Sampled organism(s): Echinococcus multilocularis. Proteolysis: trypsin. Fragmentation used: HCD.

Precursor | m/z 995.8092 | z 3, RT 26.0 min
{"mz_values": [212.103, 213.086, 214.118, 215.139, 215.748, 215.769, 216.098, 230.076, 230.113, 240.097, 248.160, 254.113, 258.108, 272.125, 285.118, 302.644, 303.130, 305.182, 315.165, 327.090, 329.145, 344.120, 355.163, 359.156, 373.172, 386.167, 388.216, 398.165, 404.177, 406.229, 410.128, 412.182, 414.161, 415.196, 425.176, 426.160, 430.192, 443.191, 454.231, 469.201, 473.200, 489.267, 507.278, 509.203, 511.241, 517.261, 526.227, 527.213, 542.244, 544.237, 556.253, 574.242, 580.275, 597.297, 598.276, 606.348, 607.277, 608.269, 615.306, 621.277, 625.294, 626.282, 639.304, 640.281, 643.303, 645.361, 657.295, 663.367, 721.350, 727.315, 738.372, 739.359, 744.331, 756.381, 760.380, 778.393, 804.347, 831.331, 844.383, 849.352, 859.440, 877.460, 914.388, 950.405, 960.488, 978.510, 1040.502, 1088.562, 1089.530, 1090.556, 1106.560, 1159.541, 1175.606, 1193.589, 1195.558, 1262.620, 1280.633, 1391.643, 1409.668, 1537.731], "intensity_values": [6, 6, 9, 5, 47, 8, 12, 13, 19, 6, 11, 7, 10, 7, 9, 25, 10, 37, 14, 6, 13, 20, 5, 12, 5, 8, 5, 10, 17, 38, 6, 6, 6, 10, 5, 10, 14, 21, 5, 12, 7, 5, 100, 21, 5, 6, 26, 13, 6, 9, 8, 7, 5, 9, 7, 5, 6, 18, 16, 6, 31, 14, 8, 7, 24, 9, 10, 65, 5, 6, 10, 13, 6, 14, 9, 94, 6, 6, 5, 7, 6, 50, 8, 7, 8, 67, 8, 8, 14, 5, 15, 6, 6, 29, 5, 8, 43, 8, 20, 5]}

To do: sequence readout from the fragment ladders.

For precursor m/z 995.8092 and charge 3+: neutral mass 2984.406 Da.

The y series goes from the C-terminus, and its starting value is water plus a proton (19.018):
y2 248.160: +229.142 = tentatively K + T, order unknown
y3 305.182: +57.022 = G
y4 406.229: +101.047 = T
y5 507.278: +101.049 = T
y6 606.348: +99.070 = V
y7 663.367: +57.019 = G
y8 778.393: +115.026 = D
y9 877.460: +99.067 = V
y10 978.510: +101.050 = T
y11 1106.560: +128.050 = Q
y12 1193.589: +87.029 = S
y13 1280.633: +87.044 = S
y14 1409.668: +129.035 = E
y15 1537.731: +128.063 = Q
Step from the last y ion to MH+: 1447.68 = residues not identified by this step

b ladder, starting at 1.007 for a proton, read from the N-terminus:
b ion 315.165: +314.158 = tentatively K + W, or Q + W, order unknown
b ion 430.192: +115.027 = D
b ion 544.237: +114.045 = a mass that would fit N, or G + G
b ion 643.303: +99.066 = V
b ion 756.381: +113.078 = L/I
b ion 1159.541: +403.160 = residues not identified by this step

Given the precursor mass, the b ion at 1159.541 and the y ion at 1537.731 break bonds that are 289.15 apart: residues not identified by this step

These singly charged ions give only part of the sequence: [314.158]D[114.045]VL[403.160][289.15]QESSQTVDGVTTG[229.142]. Leu and Ile weigh the same, so both are written L.

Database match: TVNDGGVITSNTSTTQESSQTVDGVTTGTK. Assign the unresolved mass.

TVN weighs 314.159, for the gap of 314.158.
GG weighs 114.043, for the gap of 114.045.
TSNT weighs 403.170, for the gap of 403.160.
STT weighs 289.127, for the gap of 289.15.
TK weighs 229.143, for the gap of 229.142.
The peptide's calculated mass is 2984.406 Da.

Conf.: very strong, 99%
Matched peaks:
mz,ion
507.278,y5
778.393,y8
978.510,y10
663.367,y7
877.460,y9
1280.633,y13
406.229,y4
305.182,y3
625.294,b7-18
1193.589,y12
526.227,b6-18
643.303,b7
1409.668,y14
344.120,internal NDGG
230.113,internal TQ
404.177,internal TSNT
615.306,a7
1106.560,y11
756.381,b8
430.192,b4
315.165,b3
1089.530,y11-17
626.282,b7-17
527.213,b6-17
230.076,internal ND
739.359,b8-17
329.145,internal VND
359.156,internal TQE
469.201,b5-18
216.098,internal NT
248.160,y2
258.108,internal QE
738.372,b8-18
303.130,internal TSN
544.237,b6
597.297,y12^2
285.118,internal TSN-18
760.380,y8-18
645.361,y7-18
214.118,internal VN
1391.643,y14-18
960.488,y10-18
1262.620,y13-18
1040.502,b11-18
1088.562,y11-18
386.167,internal VNDG
272.125,internal VDG
212.103,internal TQ-18
859.440,y9-18
240.097,internal QE-18
1175.606,y12-18
412.182,b4-18
1159.541,b12
388.216,y4-18
215.139,internal IT
489.267,y5-18
1537.731,y15
373.172,internal TVDG
606.348,y6